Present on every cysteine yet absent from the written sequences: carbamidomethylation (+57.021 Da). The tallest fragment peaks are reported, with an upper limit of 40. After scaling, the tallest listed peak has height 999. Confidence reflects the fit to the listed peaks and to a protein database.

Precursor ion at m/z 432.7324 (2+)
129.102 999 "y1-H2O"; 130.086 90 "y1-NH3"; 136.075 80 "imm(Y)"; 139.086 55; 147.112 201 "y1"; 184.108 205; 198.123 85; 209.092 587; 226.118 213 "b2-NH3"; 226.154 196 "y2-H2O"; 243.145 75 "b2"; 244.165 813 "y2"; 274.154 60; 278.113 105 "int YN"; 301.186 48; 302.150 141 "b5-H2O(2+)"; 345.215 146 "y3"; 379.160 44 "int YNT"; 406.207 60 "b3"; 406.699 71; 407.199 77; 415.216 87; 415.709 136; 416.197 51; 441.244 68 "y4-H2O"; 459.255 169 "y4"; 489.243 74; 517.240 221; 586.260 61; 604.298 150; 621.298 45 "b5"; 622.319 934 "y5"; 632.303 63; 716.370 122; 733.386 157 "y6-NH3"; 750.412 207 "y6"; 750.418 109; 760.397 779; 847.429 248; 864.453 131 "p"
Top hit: NKYNTPK (firm, 99%)
Modifications: none
Elemental formula: C38H61N11O12
Calculated monoisotopic mass: 863.4501 Da
Intensity explained: 60%
Cleavages seen: 6 of 6
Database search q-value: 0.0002
Measured neutral mass: 863.450 Da
Stretches of unproven order: none

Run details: Source species: Homo sapiens. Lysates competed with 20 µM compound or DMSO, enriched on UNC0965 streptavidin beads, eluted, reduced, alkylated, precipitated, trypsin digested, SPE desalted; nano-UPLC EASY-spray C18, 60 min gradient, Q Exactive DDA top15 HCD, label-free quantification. enzyme=trypsin. Spectra from Q Exactive. Note that fragments of known charge are reported as if singly charged.